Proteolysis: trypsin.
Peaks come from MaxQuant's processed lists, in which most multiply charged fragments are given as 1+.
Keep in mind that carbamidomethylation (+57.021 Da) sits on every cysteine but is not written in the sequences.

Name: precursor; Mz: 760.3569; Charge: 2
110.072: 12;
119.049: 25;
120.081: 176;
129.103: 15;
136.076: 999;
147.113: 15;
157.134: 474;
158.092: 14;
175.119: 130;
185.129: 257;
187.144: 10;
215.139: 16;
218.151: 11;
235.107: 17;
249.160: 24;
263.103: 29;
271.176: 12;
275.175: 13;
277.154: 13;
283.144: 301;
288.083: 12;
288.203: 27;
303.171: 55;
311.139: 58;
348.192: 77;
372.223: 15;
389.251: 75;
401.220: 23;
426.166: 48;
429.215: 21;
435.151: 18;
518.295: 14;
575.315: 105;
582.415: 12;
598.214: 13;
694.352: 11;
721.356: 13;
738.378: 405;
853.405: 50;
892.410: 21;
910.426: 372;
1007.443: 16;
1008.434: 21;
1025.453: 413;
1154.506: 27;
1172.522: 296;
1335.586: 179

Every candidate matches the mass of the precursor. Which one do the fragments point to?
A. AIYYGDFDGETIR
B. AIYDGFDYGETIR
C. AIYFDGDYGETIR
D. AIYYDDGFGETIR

AIYFDGDYGETIR, listed as C.

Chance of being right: 0.99
Annotated peaks:
- 120.081: Imm-F
- 136.076: Imm-Y
- 157.134: a(2)
- 158.092: y(1)-NH3
- 175.119: y(1)
- 185.129: b(2)
- 187.144: internal-TI-CO
- 215.139: internal-TI
- 235.107: internal-FD-CO
- 249.160: internal-IY-CO
- 263.103: internal-FD
- 271.176: y(2)-NH3
- 277.154: internal-IY
- 283.144: internal-YF-CO
- 288.083: internal-DGD
- 288.203: y(2)
- 311.139: internal-YF
- 348.192: b(3)
- 372.223: y(3)-NH3
- 389.251: y(3)
- 426.166: internal-YFD
- 435.151: internal-FDGD
- 518.295: y(4)
- 575.315: y(5)
- 721.356: y(6)-NH3
- 738.378: y(6)
- 853.405: y(7)
- 892.410: y(8)-H2O
- 910.426: y(8)
- 1007.443: y(9)-H2O
- 1008.434: y(9)-NH3
- 1025.453: y(9)
- 1154.506: y(10)-H2O
- 1172.522: y(10)
- 1335.586: y(11)